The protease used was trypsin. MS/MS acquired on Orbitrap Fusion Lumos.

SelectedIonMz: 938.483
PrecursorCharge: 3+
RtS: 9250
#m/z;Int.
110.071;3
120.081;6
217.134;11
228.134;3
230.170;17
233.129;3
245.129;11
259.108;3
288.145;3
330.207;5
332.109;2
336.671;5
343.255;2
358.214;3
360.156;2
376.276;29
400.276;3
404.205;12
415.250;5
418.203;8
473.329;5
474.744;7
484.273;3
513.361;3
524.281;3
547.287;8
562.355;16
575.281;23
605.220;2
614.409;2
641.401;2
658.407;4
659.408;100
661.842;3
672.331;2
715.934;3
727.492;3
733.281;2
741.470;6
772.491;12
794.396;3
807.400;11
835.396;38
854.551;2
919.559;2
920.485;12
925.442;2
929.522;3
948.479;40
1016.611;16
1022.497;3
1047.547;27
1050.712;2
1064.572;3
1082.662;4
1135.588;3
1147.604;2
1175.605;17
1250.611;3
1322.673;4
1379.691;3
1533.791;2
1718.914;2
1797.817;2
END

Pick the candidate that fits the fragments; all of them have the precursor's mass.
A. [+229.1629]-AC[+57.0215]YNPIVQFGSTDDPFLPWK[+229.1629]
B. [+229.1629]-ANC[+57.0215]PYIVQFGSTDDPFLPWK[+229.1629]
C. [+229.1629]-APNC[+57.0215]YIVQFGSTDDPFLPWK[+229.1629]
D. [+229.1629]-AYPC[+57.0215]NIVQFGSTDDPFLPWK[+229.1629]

The peptide is [+229.1629]-ANC[+57.0215]PYIVQFGSTDDPFLPWK[+229.1629] (B). The matched b and y ions number 14 for A, 17 for B, 15 for C and 14 for D.

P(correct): 0.99
Assigned peaks:
ion	m/z
y3	659.408
b6	948.479
b5	835.396
y1	376.276
b7	1047.547
b3	575.281
cleaved tag	230.170
b8	1175.605
y6	1016.611
y2	562.355
y4	772.491
a6	920.485
int. PF	245.129
a5	807.400
int. PF-CO	217.134
a3	547.287
immonium F	120.081
y3^2+	330.207
b2	415.250
b9	1322.673
int. VQ	228.134
b10	1379.691
int. PFL	358.214
b4	672.331
int. TDD	332.109
y5	919.559
a8	1147.604
int. DPF	360.156
y3-H2O	641.401
b14	1797.817